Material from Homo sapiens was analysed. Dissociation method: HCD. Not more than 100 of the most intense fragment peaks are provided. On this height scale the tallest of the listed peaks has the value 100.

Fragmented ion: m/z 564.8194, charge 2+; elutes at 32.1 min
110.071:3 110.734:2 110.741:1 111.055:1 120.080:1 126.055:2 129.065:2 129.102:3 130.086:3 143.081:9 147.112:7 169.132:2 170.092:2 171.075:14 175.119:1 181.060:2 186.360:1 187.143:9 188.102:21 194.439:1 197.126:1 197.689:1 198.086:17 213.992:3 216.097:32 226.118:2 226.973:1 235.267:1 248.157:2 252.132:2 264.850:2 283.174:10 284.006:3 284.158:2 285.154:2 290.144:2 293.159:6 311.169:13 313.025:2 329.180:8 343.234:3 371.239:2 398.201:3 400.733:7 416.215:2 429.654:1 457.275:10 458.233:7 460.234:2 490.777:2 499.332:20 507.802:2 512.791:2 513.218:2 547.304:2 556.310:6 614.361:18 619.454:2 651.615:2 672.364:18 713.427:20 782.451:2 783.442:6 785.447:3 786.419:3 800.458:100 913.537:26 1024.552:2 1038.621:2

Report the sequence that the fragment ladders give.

Precursor at m/z 564.8194 and 2+, hence neutral mass 1127.624 Da.

y series read C-terminus first; origin at water plus a proton (19.018):
y1 147.112: +128.094 = K
y3 343.234: +196.122 = a gap that may be P + V (this step gives no order)
y4 499.332: +156.098 = R
y5 614.361: +115.029 = D
y6 713.427: +99.066 = V
y7 800.458: +87.031 = S
y8 913.537: +113.079 = L/I
Last y ion to MH+: 215.09 = a gap that may be N + T, or Q + S (this step gives no order)

The b ladder begins at 1.007 (a proton) and is read from the N-terminus:
b2 216.097: +215.090 = a gap that may be N + T, or Q + S (this step gives no order)
b3 329.180: +113.083 = L/I
b4 416.215: +87.035 = S

These steps get as far as <gap 215.090>LSVDR<gap 196.122>K, leaving the gaps open. L is written for L/I.

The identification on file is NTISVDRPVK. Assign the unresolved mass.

Gap 215.090 -> NT (215.091)
Gap 196.122 -> PV (196.121)
Whole peptide: calculated 1127.630 Da, measured 1127.624.

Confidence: confident
Fragment annotation: y1-H2O = 129.102, y1-NH3 = 130.086, y1 = 147.112, int(PV-CO) = 169.132, a2 = 188.102, int(PV) = 197.126, b2-H2O = 198.086, b2 = 216.097, b3-H2O = 311.169, b3 = 329.180, y3 = 343.234, b4-H2O = 398.201, y7²⁺ = 400.733, b4 = 416.215, y8²⁺ = 457.275, int(SVDR) = 458.233, y4 = 499.332, y9²⁺ = 507.802, precursor-NH3²⁺ = 556.310, y5 = 614.361, y6 = 713.427, y7-H2O = 782.451, y7-NH3 = 783.442, y7 = 800.458, y8 = 913.537